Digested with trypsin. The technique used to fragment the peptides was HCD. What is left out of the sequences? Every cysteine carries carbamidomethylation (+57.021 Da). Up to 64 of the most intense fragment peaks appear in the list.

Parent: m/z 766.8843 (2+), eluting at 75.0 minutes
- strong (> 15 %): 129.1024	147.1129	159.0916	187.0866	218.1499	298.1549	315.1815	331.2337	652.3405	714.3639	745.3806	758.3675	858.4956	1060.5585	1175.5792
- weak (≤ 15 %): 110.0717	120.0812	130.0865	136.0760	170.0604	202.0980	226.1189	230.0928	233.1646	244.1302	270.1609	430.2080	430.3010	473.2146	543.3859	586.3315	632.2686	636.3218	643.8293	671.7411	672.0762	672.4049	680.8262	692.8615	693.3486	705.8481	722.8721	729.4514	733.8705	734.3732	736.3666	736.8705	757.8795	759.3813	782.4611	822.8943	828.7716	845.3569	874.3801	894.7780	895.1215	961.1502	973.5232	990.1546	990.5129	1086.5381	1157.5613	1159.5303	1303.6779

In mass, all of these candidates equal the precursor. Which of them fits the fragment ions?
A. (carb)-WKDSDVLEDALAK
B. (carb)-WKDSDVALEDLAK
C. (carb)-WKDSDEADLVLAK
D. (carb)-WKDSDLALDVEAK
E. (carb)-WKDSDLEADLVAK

Option C. Count of matched b and y ions: 11 for A, 11 for B, 14 for C, 11 for D and 11 for E.

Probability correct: 99%
Peak assignments: 1175.5792 = y11, 129.1024 = y1-18, 652.3405 = y12^2, 758.3675 = parent-17^2, 331.2337 = y3, 1060.5585 = y10, 147.1129 = y1, 218.1499 = y2, 159.0916 = imm(W), 858.4956 = y8, 543.3859 = y5, 973.5232 = y9, 473.2146 = b3, 230.0928 = b1, 430.3010 = y4, 1303.6779 = y12, 729.4514 = y7, 130.0865 = y1-17, 202.0980 = a1, 757.8795 = parent-18^2, 1157.5613 = y11-18, 643.8293 = y12-17^2, 244.1302 = internal KD